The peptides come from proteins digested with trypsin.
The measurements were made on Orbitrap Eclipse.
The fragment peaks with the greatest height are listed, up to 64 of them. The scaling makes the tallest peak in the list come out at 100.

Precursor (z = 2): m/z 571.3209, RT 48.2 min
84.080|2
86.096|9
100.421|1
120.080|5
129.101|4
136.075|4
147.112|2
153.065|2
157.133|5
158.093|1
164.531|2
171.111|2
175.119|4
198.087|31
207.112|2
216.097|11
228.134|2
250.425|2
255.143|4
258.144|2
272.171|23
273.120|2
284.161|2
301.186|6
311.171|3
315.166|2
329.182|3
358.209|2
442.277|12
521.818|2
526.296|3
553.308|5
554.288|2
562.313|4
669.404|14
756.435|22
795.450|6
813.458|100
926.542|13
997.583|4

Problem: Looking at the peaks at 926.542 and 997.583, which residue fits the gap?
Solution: The residue matching the gap of 71.041 is alanine (A), residue mass 71.037.

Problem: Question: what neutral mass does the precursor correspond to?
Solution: 1140.627 Da, found by subtracting 1.00728 from the m/z and multiplying the difference by 2.

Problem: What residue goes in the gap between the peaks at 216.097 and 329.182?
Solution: The spacing comes out at 113.085. That corresponds to leucine or isoleucine (L/I), residue mass 113.084.

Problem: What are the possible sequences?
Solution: GSALGSVQGLPR (99%)

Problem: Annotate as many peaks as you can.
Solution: 175.12 [y1]; 272.17 [y2]; 442.28 [y4]; 669.40 [y6]; 756.44 [y7]; 813.46 [y8]; 926.54 [y9]; 997.58 [y10]; 216.10 [b3]; 329.18 [b4]; 158.09 [y1-NH3]; 255.14 [y2-NH3]; 553.31 [y5-NH3]; 795.45 [y8-H2O]; 198.09 [b3-H2O]; 311.17 [b4-H2O]; 554.29 [b7-H2O]; 301.19 [a4]; 562.31 [prec-H2O++]; 171.11 [internal LG]; 228.13 [internal VQ]; 258.14 [internal LGS]; 315.17 [internal SVQ]; 86.10 [Imm-L/I]

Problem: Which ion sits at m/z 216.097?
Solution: The peak at m/z 216.097 is assigned to b3, which represents the first 3 residues (GSA), charge 1+.

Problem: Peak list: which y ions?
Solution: y1, y2, y4, y6, y7, y8, y9 and y10.